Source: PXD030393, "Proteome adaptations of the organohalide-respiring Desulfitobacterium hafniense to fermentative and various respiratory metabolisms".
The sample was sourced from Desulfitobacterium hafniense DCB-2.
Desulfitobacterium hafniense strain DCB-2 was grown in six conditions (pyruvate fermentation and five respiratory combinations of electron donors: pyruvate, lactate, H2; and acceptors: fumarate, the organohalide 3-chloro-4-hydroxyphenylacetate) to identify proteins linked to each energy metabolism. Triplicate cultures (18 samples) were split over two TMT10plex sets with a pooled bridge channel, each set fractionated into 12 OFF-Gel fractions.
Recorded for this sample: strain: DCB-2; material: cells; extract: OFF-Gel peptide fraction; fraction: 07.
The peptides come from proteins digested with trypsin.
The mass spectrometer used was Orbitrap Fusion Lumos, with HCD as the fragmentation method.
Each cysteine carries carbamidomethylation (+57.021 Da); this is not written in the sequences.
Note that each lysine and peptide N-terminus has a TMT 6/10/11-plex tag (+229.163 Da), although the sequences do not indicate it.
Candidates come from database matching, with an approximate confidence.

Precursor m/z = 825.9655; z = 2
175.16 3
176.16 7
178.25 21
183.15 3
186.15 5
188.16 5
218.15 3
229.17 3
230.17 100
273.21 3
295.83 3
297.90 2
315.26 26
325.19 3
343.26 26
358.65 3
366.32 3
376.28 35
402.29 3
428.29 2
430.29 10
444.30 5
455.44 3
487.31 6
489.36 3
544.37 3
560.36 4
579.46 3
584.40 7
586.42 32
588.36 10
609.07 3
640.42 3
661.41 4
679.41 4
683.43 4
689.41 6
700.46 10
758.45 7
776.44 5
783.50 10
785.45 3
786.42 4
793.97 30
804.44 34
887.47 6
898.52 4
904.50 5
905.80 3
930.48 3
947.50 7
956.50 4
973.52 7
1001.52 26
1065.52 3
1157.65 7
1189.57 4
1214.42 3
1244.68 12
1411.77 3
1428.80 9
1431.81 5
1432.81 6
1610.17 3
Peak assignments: y1 +K 376.28, y2 +I 489.36, y3 +P 586.42, y4 +N 700.46, b1 +I 343.26, b2 +S 430.29, b3 +G 487.31, b4 +T 588.36, b5 +T 689.41, b6 +D 804.44, b8 +M(+15.99)N 1065.52, y4-NH3 683.43, y5-CH4SO 783.50, y6-CH4SO 898.52, y9-CH4SO 1157.65, y10-CH4SO 1244.68, b6-H2O 786.42, b7-CH4SO 887.47, b8-CH4SO 1001.52, a1 315.26, a2 402.29, a4 560.36, a5 661.41, a6 776.44, precursor-CH4SO++ 793.97, int(NPI) 325.19, intact tag 230.17
Proposed sequence: ISGTTDM(+15.99)NPIK [99%]
PTMs: oxidation on M7 | Formula: C65[13C]8H125N15[15N]2O23S | Theoretical neutral mass: 1649.9064 Da | Explained intensity: 72% | Bonds covered: 10 of 10 | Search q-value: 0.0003 | Protein: ABC transporter substrate-binding protein (Dhaf_2828, B8FXD3) | Position in protein: 157-167 | Measured neutral mass: 1649.916 Da | Order not shown by the fragments: none